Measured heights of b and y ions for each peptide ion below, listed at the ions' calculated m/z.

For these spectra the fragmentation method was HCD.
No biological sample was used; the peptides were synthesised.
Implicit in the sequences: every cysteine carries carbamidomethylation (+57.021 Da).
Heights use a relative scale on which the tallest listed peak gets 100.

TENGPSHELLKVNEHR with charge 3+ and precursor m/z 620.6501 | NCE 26
{175.119, 5} = y1
{231.098, 35} = b2
{312.178, 10} = y2
{345.140, 4} = b3
{391.717, 5} = y6^2+
{402.162, 5} = b4
{504.801, 2} = y8^2+
{555.263, 10} = y4
{569.322, 1} = y9^2+
{603.809, 1} = b11^2+
{637.852, 8} = y10^2+
{653.344, 4} = b12^2+
{654.332, 13} = y5
{681.368, 2} = y11^2+
{729.894, 30} = y12^2+
{758.405, 41} = y13^2+
{774.886, 5} = b14^2+
{782.427, 4} = y6
{815.426, 100} = y14^2+
{843.416, 6} = b15^2+
{852.348, 3} = b8
{879.948, 7} = y15^2+
{965.432, 4} = b9
{1078.516, 7} = b10

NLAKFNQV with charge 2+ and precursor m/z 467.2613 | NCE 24
{118.086, 8} = y1
{228.134, 47} = b2
{246.145, 4} = y2
{299.171, 7} = b3
{344.692, 3} = b6^2+
{360.188, 2} = y3
{408.722, 9} = b7^2+
{410.240, 5} = y7^2+
{507.256, 3} = y4
{574.335, 2} = b5
{635.351, 13} = y5
{688.378, 10} = b6
{706.388, 100} = y6
{816.436, 12} = b7
{819.472, 3} = y7

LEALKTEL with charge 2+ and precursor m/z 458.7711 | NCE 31
{132.102, 23} = y1
{243.134, 100} = b2
{314.171, 21} = b3
{362.192, 6} = y3
{490.287, 59} = y4
{603.371, 25} = y5
{656.398, 18} = b6
{674.408, 79} = y6
{785.440, 26} = b7
{803.451, 40} = y7

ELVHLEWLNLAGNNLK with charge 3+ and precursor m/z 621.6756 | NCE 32
{147.113, 4} = y1
{243.134, 4} = b2
{260.197, 5} = y2
{308.674, 2} = y6^2+
{365.216, 2} = y7^2+
{374.240, 6} = y3
{422.238, 1} = y8^2+
{454.237, 4} = b7^2+
{479.261, 14} = b4
{488.283, 6} = y4
{510.779, 3} = b8^2+
{545.304, 86} = y5
{567.801, 5} = b9^2+
{592.345, 13} = b5
{616.341, 100} = y6
{624.343, 3} = b10^2+
{721.388, 36} = b6
{729.425, 29} = y7
{843.468, 32} = y8
{907.467, 38} = b7
{956.552, 2} = y9
{1020.551, 18} = b8
{1134.594, 21} = b9

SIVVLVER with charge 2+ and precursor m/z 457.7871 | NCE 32
{175.119, 32} = y1
{201.123, 50} = b2
{258.661, 1} = y4^2+
{300.192, 15} = b3
{304.162, 6} = y2
{399.260, 2} = b4
{403.230, 17} = y3
{516.314, 56} = y4
{615.382, 63} = y5
{714.451, 100} = y6

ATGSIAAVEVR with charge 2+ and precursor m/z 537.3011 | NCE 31
{173.092, 20} = b2
{175.119, 6} = y1
{274.187, 12} = y2
{317.146, 13} = b4
{379.232, 2} = y7^2+
{403.230, 11} = y3
{430.230, 4} = b5
{501.267, 2} = b6
{501.783, 1} = y10^2+
{502.298, 19} = y4
{573.336, 46} = y5
{644.373, 100} = y6
{757.457, 23} = y7
{844.489, 12} = y8
{901.510, 46} = y9
{1002.558, 1} = y10

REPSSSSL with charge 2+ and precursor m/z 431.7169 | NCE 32
{132.102, 100} = y1
{219.134, 71} = y2
{286.151, 31} = b2
{306.166, 5} = y3
{470.236, 15} = b4
{557.268, 34} = b5
{644.300, 59} = b6
{731.332, 82} = b7

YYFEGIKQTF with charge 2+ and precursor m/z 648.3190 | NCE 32
{166.086, 49} = y1
{267.134, 23} = y2
{327.134, 100} = b2
{395.193, 12} = y3
{474.202, 13} = b3
{523.287, 68} = y4
{565.779, 2} = b9^2+
{603.245, 4} = b4
{636.372, 6} = y5
{660.266, 7} = b5
{693.393, 47} = y6
{773.350, 6} = b6
{822.436, 23} = y7
{969.504, 59} = y8
{1029.504, 11} = b8
{1130.552, 5} = b9
{1132.567, 7} = y9

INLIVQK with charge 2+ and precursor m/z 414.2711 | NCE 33
{147.113, 53} = y1
{228.134, 100} = b2
{244.166, 3} = y4^2+
{275.171, 44} = y2
{341.218, 63} = b3
{374.240, 72} = y3
{454.302, 2} = b4
{487.324, 29} = y4
{600.408, 38} = y5
{714.451, 48} = y6

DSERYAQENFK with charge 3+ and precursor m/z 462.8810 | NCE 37
{147.113, 100} = y1
{203.066, 25} = b2
{244.609, 5} = b4^2+
{294.181, 93} = y2
{326.140, 2} = b5^2+
{408.224, 48} = y3
{488.210, 67} = b4
{528.267, 14} = y8^2+
{537.267, 47} = y4
{547.231, 4} = b9^2+
{592.788, 20} = y9^2+
{636.304, 12} = y10^2+
{651.273, 26} = b5
{665.325, 16} = y5
{722.310, 19} = b6
{736.362, 12} = y6
{850.369, 4} = b7
{899.426, 4} = y7
{979.412, 8} = b8

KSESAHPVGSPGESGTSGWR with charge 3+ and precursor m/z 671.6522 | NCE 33
{175.119, 9} = y1
{216.134, 5} = b2
{320.656, 19} = b6^2+
{345.177, 2} = b3
{361.198, 1} = y2
{369.182, 11} = b7^2+
{418.220, 8} = y3
{418.717, 17} = b8^2+
{447.227, 11} = b9^2+
{490.743, 18} = b10^2+
{503.246, 9} = b5
{505.252, 17} = y4
{517.239, 70} = y10^2+
{560.755, 7} = y11^2+
{567.781, 4} = b12^2+
{606.299, 13} = y5
{632.302, 10} = b13^2+
{640.305, 100} = b6
{663.321, 36} = y6
{675.818, 4} = b14^2+
{687.326, 32} = y14^2+
{704.329, 1} = b15^2+
{737.358, 2} = b7
{750.353, 69} = y7
{755.855, 7} = y15^2+
{826.879, 1} = b18^2+
{834.890, 5} = y17^2+
{836.426, 9} = b8
{879.396, 20} = y8
{893.448, 8} = b9
{899.411, 8} = y18^2+
{936.417, 49} = y9
{942.927, 37} = y19^2+
{980.480, 29} = b10
{1033.470, 89} = y10
{1120.502, 13} = y11
{1134.554, 4} = b12
{1177.523, 72} = y12
{1263.596, 1} = b13
{1276.592, 10} = y13
{1373.644, 29} = y14

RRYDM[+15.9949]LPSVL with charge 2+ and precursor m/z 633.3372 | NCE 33
{132.102, 12} = y1
{231.170, 19} = y2
{313.210, 12} = b2
{369.671, 25} = b5^2+
{415.255, 100} = y4
{426.213, 19} = b6^2+
{474.740, 12} = b7^2+
{518.256, 62} = b8^2+
{528.339, 12} = y5
{567.790, 31} = b9^2+
{591.300, 100} = b4
{675.375, 6} = y6

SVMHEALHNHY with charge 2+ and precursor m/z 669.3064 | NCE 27
{182.081, 17} = y1
{187.108, 26} = b2
{319.140, 31} = y2
{433.183, 30} = y3
{455.207, 27} = b4
{510.736, 69} = y8^2+
{570.242, 25} = y4
{576.256, 100} = y9^2+
{578.769, 82} = b10^2+
{584.250, 26} = b5
{754.363, 35} = y6
{768.371, 48} = b7
{883.406, 39} = y7
{905.430, 53} = b8
{1019.473, 40} = b9
{1020.465, 78} = y8

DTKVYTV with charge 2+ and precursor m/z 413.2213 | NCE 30
{118.086, 100} = y1
{217.082, 23} = b2
{219.134, 73} = y2
{345.177, 12} = b3
{382.197, 14} = y3
{444.245, 43} = b4
{481.266, 5} = y4
{607.309, 65} = b5
{609.361, 45} = y5
{708.356, 45} = b6